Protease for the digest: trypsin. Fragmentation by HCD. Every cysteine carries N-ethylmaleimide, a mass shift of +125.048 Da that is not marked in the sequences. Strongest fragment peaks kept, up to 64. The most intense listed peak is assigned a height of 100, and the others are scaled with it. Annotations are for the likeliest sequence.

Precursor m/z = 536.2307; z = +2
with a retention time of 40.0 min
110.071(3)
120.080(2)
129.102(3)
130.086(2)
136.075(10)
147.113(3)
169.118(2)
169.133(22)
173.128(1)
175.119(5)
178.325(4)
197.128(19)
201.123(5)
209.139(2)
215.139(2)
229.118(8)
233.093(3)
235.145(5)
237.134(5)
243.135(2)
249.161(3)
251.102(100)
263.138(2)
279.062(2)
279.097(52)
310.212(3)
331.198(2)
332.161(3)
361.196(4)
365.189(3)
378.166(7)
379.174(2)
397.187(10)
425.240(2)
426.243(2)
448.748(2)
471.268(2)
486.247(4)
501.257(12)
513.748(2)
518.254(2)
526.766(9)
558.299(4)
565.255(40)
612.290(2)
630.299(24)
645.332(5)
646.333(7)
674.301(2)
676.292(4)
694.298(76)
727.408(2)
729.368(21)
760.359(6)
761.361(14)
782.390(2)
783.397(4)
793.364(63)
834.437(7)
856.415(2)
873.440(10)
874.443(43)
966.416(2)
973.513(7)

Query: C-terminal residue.
R, that is, arginine.

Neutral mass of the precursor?
1070.447 Da, from (m/z − 1.00728) × 2.

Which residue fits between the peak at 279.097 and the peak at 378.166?
The residue mass of valine (V) is 99.068, which matches the gap of 99.069.

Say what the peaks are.
251.102 a2+, 694.298 y5+, 793.364 y6+, 279.097 b2+, 565.255 y4+, 630.299 y5-CH4SO+, 729.368 y6-CH4SO+, 501.257 y4-CH4SO+, 136.075 imm. Y, 397.187 y6++, 229.118 internal-VE, 378.166 b3+, 175.119 y1+, 201.123 internal-VE-CO, 235.145 internal-YV-CO, 361.196 y2+, 676.292 y5-H2O+, 365.189 y6-CH4SO++, 263.138 internal-YV

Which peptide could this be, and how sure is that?
DYVEGM(ox)WR [99%]